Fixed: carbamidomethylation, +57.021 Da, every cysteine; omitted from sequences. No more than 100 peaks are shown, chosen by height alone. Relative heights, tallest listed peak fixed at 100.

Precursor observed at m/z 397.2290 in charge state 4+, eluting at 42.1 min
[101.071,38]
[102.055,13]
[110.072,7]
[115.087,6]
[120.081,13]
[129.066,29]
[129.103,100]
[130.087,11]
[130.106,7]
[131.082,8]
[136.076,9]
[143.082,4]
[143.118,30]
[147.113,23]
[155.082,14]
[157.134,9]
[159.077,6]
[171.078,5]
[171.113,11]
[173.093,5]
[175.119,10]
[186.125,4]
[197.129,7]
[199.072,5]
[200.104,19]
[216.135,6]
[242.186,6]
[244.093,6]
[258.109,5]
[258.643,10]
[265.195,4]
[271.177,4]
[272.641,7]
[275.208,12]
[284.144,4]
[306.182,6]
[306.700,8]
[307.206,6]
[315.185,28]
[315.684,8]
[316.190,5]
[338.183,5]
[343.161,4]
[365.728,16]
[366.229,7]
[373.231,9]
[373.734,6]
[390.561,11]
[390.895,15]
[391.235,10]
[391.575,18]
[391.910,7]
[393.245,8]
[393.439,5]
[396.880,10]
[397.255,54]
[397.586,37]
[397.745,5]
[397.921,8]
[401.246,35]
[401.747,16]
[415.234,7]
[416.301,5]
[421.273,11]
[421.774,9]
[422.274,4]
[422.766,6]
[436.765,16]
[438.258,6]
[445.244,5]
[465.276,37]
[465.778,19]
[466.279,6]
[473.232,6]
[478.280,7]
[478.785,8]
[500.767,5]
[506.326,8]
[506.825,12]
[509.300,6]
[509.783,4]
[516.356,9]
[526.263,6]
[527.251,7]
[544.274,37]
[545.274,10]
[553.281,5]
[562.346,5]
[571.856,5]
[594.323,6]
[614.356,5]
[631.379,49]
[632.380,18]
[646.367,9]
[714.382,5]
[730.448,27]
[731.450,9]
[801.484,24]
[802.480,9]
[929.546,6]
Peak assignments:
147.113 y1
275.208 y2
516.356 y4
631.379 y5
730.448 y6
365.728 y6++
801.484 y7
401.246 y7++
436.765 y8++
929.546 y9
465.276 y9++
159.077 b2
415.234 b4
544.274 b5
272.641 b5++
714.382 b7
129.103 y1-H2O
130.087 y1-NH3
614.356 y5-NH3
526.263 b5-H2O
527.251 b5-NH3
131.082 a2
200.104 internal GAA
343.161 internal VDQ
101.071 Q immonium
102.055 E immonium
130.106 y1-H2O 13C
366.229 y6++ 13C
401.747 y7++ 13C
465.778 y9++ 13C
466.279 y9++ 13C2
545.274 b5 13C
632.380 y5 13C
731.450 y6 13C
Likeliest peptide: ASKQEIGAAVDQLKK 99%
Modified residues: none | Formula: C68H120N20O23 | Explained intensity: 50% | Precursor neutral mass: 1584.887 Da | Stretches of unproven order: A1-S2, K3-Q4, Q12-L13

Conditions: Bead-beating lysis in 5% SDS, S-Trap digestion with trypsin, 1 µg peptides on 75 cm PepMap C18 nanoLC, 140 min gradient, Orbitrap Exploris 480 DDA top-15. Recorded for this sample: material: tempeh; extract: SDS lysate, S-Trap tryptic peptides. The peptides come from proteins digested with trypsin. Acquisition: HCD on Orbitrap Exploris 480.